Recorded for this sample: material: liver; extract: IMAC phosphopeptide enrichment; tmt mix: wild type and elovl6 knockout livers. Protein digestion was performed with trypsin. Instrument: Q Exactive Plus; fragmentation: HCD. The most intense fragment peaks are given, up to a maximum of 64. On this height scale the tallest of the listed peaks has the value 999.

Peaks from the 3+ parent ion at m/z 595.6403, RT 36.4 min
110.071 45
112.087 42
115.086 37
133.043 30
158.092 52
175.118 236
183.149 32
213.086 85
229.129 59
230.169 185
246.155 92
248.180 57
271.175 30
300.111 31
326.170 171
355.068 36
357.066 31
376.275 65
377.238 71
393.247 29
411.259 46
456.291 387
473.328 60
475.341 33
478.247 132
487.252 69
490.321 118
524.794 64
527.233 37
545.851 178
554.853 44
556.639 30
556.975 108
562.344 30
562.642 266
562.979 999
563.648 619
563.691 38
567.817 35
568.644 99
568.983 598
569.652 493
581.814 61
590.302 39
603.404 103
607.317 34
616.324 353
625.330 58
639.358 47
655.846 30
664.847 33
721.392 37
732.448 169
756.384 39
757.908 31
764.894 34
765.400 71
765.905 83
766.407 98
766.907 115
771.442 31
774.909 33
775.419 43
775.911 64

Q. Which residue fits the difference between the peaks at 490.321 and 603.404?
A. The match is leucine or isoleucine (L/I): gap 113.083, residue mass 113.084.

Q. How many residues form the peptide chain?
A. A total of 12 residues.

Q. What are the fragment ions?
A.
y1	175.118
y2	246.155
y4	456.291
y8²⁺	527.233
b1	377.238
b2	490.321
b3	603.404
b4	732.448
b6²⁺	524.794
b7²⁺	581.814
y1-NH3	158.092
y2-NH3	229.129
y6-H3PO4	639.358
y8-H3PO4²⁺	478.247
y11-H3PO4²⁺	655.846
b8-H3PO4²⁺	616.324
b9-H3PO4²⁺	664.847
b10-H3PO4²⁺	721.392
parent-H3PO4³⁺	562.979
Imm-R-NH3	112.087
Imm-C(cam)	133.043
whole tag	230.169

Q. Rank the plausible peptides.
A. [+229.1629]-FLLEC[+57.0215]RNS[+79.9663]PIAR (0.99)